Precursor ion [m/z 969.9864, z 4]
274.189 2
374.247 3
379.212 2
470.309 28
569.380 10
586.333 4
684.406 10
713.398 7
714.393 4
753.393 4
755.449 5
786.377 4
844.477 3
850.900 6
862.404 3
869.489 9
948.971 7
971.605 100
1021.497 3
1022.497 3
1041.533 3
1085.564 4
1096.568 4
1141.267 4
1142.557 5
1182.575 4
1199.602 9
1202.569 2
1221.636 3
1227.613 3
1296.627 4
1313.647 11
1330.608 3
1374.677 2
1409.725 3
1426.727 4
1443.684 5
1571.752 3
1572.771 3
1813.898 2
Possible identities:
1. FLIPDYNDEIRQAQLQELTYLNGGSENADVPVVR, probability 90%
Formula: C171H266N46O57 | Monoisotopic mass: 3875.9330 Da | Error: -4.3 ppm | Matched intensity: 40% | Protein: KH domain-containing, RNA-binding, signal transduction-associated protein 3 (Khdrbs3, Q9R226)
Matched peaks:
mz,ion
274.189,y2
470.309,y4
569.380,y5
684.406,y6
755.449,y7
869.489,y8
1085.564,y10
1199.602,y12
1313.647,y13
1426.727,y14
374.247,b3
586.333,b5
1182.575,y12-NH3
1296.627,y13-NH3
1409.725,y14-NH3
1572.771,y15-NH3
1022.497,y19-NH3^2+
1202.569,b10-H2O

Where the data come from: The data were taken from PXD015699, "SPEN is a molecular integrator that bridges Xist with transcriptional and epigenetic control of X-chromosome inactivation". The origin of the sample is Mus musculus. Sample details: material: nuclear extract; extract: GFP-trap immunoprecipitate. Proteins were digested with trypsin. Which instrument and fragmentation? Q Exactive HF-X and HCD.